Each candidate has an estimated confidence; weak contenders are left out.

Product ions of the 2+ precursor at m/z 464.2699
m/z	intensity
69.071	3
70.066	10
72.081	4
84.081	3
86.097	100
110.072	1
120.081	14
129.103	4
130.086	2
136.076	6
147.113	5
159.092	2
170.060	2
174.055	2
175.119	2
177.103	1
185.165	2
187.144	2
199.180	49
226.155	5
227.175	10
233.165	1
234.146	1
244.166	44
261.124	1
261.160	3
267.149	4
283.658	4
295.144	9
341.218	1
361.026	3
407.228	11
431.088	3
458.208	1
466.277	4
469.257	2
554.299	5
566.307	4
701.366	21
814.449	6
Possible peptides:
* IIFFYPK: confident
Calculated monoisotopic mass: 926.5266 Da; Share of listed intensity explained: 88%; Bond coverage: 6 of 6; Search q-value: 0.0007; Residues the ladder does not order: none
Peak labels: 147.113 y1 | 244.166 y2 | 407.228 y3 | 554.299 y4 | 701.366 y5 | 814.449 y6 | 227.175 b2 | 129.103 y1-H2O | 130.086 y1-NH3 | 226.155 y2-H2O | 199.180 a2 | 233.165 int IF-CO | 261.124 int YP | 261.160 int IF | 267.149 int FF-CO | 295.144 int FF | 458.208 int FFY | 70.066 immonium P | 84.081 immonium K-NH3 | 86.097 immonium L/I | 120.081 immonium F | 136.076 immonium Y

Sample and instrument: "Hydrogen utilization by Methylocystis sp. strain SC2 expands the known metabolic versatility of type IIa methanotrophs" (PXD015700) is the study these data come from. organism=Methylocystis hydrogenophila. The peptides come from proteins digested with trypsin. The instrument was Q Exactive.